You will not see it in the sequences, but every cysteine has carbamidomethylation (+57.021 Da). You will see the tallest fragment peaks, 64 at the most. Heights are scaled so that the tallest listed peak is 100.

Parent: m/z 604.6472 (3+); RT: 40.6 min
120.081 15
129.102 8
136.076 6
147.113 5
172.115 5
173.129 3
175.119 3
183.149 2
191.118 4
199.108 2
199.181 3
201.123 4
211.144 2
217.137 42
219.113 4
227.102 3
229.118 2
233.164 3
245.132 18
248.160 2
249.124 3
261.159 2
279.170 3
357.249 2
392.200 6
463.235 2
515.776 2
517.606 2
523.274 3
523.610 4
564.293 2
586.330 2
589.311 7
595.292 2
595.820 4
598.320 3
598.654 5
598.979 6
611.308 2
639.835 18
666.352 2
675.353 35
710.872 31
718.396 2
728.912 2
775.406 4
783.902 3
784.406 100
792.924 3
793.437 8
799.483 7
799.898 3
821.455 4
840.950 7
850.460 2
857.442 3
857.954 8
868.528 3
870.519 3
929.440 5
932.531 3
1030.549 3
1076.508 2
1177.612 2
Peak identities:
ion	m/z
Imm-F	120.081
y1	175.119
internal FA-CO	191.118
a2	217.137
internal FA	219.113
internal IF-CO	233.164
b2	245.132
internal TF	249.124
internal IF	261.159
b3	392.200
b4	463.235
y10 2+	515.776
y15 3+	523.274
y15 3+ isotope	523.610
y11 2+	589.311
y12 2+	639.835
y13-H2O 2+	666.352
y13 2+	675.353
y14 2+	710.872
y15-H2O 2+	775.406
y15 2+	784.406
y8	799.483
y16 2+	840.950
y9	870.519
y10	1030.549
y11	1177.612
Candidate sequences:
1. MIFAATFCAPKAVSAAR (prob. 0.99)
Modified residues: only the fixed ones | Elemental formula: C81H130N22O21S2 | Monoisotopic mass: 1810.9222 Da | Mass error: -1.4 ppm | Explained intensity: 71% | Backbone bonds with an ion: 10 of 16 | Stretches of unproven order: P10-A16

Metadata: Conditions of this sample: run type: standard. The fragments were produced by HCD. No biological sample was used; the peptides were synthesised.